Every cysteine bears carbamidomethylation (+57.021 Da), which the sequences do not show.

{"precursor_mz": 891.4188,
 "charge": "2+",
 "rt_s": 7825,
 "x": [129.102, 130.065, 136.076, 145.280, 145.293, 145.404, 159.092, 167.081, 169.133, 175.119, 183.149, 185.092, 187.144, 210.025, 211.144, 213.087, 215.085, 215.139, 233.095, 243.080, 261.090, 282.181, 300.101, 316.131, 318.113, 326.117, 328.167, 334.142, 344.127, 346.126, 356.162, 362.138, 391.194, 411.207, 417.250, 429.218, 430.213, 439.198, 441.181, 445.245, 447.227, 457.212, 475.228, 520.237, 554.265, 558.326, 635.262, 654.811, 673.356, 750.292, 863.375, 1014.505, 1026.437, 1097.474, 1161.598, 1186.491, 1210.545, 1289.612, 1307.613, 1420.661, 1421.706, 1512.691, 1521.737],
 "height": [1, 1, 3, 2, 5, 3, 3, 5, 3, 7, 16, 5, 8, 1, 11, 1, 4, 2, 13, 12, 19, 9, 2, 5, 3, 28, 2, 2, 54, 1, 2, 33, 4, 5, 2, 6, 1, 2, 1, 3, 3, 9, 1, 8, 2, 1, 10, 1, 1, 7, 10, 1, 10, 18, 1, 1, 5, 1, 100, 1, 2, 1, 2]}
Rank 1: EMTIPIAYLDDESER - high, 99%
Modifications: none
Monoisotopic mass: 1780.8189 Da
Precursor mass error: +2.3 ppm
Matched intensity: 77%
Bond coverage: 11 of 14
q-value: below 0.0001
Taxon: Leishmania tarentolae
Measured neutral mass: 1780.823 Da
Explained peaks:
  1307.61 y11
  344.13 b3-H2O
  362.14 b3
  261.09 b2
  1097.47 y9
  183.15 internal IP-CO
  233.10 a2
  243.08 b2-H2O
  211.14 internal IP
  635.26 y5
  1026.44 y8
  863.38 y7
  282.18 internal PIA
  457.21 b4-H2O
  520.24 y4
  187.14 internal TI-CO
  750.29 y6
  175.12 y1
  391.19 y3
  136.08 immonium Y
  445.25 internal PIAY
  1521.74 y13
  215.14 internal TI
  554.27 b5-H2O
  334.14 a3
  1289.61 y11-H2O
  673.36 internal PIAYLD
  346.13 internal ESE
  558.33 internal PIAYL

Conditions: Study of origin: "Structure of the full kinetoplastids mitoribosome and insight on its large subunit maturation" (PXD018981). Organisms in this study: Leishmania tarentolae and Trypanosoma cruzi cruzi. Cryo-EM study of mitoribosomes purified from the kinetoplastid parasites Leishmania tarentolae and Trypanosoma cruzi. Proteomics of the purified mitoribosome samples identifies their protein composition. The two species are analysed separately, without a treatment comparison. Proteolysis: trypsin. Mass spectrometer: Q Exactive. Fragmentation method: HCD.